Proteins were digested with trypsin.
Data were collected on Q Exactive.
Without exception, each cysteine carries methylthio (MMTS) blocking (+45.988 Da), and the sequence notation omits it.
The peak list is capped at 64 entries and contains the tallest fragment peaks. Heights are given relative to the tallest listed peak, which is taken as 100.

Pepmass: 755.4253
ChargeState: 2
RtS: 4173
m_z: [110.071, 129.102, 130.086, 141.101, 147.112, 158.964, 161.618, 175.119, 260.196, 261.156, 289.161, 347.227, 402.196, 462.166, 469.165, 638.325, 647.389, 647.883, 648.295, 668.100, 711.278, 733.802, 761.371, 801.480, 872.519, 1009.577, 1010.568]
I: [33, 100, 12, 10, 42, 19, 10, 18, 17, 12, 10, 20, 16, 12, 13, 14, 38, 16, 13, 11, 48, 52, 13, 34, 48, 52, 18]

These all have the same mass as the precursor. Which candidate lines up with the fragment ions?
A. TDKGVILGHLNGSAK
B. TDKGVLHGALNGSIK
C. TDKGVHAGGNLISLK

Answer: C, TDKGVHAGGNLISLK.

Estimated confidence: 0.99
Fragment ions:
* 110.071 = imm. H
* 129.102 = y1-H2O
* 130.086 = y1-NH3
* 147.112 = y1
* 260.196 = y2
* 347.227 = y3
* 402.196 = b4
* 638.325 = b6
* 647.389 = y13++
* 801.480 = y8
* 872.519 = y9
* 1009.577 = y10